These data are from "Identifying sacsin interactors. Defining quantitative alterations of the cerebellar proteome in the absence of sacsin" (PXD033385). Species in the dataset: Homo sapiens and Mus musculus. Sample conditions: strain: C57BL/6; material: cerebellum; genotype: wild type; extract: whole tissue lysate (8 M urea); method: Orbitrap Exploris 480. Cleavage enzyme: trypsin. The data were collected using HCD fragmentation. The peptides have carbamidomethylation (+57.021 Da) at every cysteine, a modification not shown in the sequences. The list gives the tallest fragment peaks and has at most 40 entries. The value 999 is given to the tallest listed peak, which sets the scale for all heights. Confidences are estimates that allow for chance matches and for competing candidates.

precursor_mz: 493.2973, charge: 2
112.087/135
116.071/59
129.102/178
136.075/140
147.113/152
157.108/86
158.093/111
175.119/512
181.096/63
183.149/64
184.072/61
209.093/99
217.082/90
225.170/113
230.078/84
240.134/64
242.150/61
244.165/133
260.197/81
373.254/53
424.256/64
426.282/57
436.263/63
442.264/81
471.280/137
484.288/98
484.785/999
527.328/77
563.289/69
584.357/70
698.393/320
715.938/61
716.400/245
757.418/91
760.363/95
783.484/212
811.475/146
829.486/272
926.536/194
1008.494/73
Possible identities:
  RLGVTGNIR | 99%
Modifications: none; Monoisotopic mass: 984.5829 Da; Error: -2.9 ppm; Bond coverage: 7 of 8; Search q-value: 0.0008; From protein: Protein kinase C delta type (Prkcd, P28867); Residues: 588-596
Peak labels: parent-NH3^2 (484.785), y1 (175.119), b7 (698.393), y8 (829.486), y7 (716.400), a8 (783.484), b8 (811.475), R-NH3 immonium (112.087), y1-NH3 (158.093), parent-H2O^2 (484.288), y1-H2O (157.108), b5 (527.328), b6 (584.357), b4 (426.282)